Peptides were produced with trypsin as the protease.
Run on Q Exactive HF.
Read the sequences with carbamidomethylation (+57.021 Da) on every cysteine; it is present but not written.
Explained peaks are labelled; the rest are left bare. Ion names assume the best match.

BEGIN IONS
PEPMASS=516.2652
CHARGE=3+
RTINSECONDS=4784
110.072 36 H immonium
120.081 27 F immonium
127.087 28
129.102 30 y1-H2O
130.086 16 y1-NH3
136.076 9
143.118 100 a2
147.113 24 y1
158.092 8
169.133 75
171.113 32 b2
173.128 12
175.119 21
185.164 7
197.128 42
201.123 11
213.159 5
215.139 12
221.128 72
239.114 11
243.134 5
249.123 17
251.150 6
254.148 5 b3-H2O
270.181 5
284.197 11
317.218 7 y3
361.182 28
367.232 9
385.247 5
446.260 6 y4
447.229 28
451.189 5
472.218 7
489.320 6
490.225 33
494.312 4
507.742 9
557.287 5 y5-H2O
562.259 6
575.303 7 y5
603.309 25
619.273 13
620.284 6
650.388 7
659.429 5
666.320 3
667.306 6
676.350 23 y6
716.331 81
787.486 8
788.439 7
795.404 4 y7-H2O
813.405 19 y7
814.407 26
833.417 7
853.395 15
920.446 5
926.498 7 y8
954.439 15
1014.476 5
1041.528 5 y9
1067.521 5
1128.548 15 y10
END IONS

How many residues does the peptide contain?
The peptide is 14 residues long.

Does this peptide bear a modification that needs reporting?
None.

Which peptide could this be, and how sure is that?
#1 AVTFSDLHTEEGIK (99%)

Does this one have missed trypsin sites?
The peptide contains none.

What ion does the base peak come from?
The annotation at m/z 143.118 is a2, which stands for the first 2 residues (AV), charge 1+, minus CO.